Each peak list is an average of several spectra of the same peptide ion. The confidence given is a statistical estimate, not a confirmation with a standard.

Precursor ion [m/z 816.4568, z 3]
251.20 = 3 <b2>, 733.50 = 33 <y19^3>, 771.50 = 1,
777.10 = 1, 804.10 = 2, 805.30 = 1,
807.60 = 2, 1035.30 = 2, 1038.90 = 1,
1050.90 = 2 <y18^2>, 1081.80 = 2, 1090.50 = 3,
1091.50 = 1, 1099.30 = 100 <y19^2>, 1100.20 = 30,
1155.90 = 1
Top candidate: HLPPLFNFNLAELSIRPNLNK
Chance of being right: 0.60

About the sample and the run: Sample: Schizosaccharomyces pombe. Precursors were fragmented using CID. Fragment masses are of low resolution, good to about 0.5 m/z.